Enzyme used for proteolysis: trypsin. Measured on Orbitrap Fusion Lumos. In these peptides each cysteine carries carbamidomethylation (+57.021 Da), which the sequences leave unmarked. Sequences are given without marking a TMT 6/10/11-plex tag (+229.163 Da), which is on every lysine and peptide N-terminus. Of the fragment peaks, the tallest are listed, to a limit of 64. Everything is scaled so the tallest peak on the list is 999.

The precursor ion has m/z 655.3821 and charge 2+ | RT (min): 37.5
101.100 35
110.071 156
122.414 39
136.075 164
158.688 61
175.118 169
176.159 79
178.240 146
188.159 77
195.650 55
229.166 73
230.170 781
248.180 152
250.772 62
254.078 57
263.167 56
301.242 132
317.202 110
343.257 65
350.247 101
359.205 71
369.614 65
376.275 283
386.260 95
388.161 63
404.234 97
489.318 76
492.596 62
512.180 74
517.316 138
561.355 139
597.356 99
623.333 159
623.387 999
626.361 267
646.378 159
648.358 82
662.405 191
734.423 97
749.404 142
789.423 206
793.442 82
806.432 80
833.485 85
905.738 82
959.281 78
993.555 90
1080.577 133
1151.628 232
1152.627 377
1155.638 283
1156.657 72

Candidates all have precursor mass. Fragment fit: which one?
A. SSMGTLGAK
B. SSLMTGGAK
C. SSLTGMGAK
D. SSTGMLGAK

Option B, SSLMTGGAK.

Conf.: 99%
Assignments:
m/z 376.275: y1
m/z 561.355: y4
m/z 662.405: y5
m/z 793.442: y6
m/z 993.555: y8
m/z 317.202: b1
m/z 404.234: b2
m/z 517.316: b3
m/z 648.358: b4
m/z 749.404: b5
m/z 806.432: b6
m/z 489.318: a3
m/z 646.378: p-18(2+)
m/z 230.170: intact tag